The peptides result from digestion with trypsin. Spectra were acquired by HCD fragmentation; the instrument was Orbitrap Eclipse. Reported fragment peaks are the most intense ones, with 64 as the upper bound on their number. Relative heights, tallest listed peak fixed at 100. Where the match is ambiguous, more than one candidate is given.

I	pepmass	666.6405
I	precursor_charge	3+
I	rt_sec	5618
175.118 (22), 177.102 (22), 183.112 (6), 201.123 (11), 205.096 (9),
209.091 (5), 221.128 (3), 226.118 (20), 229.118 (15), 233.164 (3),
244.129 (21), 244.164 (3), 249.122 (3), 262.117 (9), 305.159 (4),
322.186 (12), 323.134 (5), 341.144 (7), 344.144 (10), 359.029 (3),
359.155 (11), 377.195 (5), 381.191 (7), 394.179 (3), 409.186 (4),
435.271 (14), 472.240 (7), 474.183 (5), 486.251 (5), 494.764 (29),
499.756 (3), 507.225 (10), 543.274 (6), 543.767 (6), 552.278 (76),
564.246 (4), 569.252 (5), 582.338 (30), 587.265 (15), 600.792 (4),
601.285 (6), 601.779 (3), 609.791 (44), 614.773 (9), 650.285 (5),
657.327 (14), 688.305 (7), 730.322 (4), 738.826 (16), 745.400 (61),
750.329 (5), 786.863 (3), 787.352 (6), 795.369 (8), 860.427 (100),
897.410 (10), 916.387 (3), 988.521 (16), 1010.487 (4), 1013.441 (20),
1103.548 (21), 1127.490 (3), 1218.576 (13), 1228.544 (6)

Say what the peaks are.
y1 at 175.118; a2 at 177.102; b2 at 205.096; b3 at 262.117; internal-NPE-H2O at 323.134; internal-NPE at 341.144; y3 at 377.195; a4 at 381.191; y7^2 at 394.179; b4 at 409.186; y9^2 at 507.225; y10^2 at 564.246; y11^2 at 614.773; y6 at 650.285; y12^2 at 688.305; y13-NH3^2 at 730.322; y13^2 at 738.826; y14-NH3^2 at 786.863; y7 at 787.352; y14^2 at 795.369; y16^2 at 897.410; y8 at 916.387; y9 at 1013.441; y10 at 1127.490; y11 at 1228.544

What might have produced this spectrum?
GFGFITFTNPEHASDAMR
How sure: 99%